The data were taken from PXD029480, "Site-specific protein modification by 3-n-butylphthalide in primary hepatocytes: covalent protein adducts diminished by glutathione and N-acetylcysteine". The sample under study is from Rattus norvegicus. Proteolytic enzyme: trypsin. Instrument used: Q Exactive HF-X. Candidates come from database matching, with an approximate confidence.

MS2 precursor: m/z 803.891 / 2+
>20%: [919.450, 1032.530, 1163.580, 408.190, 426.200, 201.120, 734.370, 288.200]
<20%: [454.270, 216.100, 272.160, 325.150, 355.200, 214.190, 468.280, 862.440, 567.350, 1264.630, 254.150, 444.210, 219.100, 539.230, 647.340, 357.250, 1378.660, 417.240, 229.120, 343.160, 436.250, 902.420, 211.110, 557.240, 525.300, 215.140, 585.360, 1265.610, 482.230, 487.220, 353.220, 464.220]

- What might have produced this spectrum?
  EVNTMLGQSTEELR - 99%

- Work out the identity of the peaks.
  m/z 201.120: a2
m/z 211.110: b2-18
m/z 216.100: int(NT)
m/z 229.120: b2
m/z 288.200: y2
m/z 325.150: b3-18
m/z 343.160: b3
m/z 417.240: y3
m/z 426.200: b4-18
m/z 444.210: b4
m/z 557.240: b5-18
m/z 647.340: y5
m/z 734.370: y6
m/z 862.440: y7
m/z 902.420: y8-17
m/z 919.450: y8
m/z 1032.530: y9
m/z 1163.580: y10
m/z 1264.630: y11
m/z 1378.660: y12

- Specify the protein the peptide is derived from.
  Apolipoprotein E (Apoe, P02650), residues 131 to 144 (shared; other genes: 1).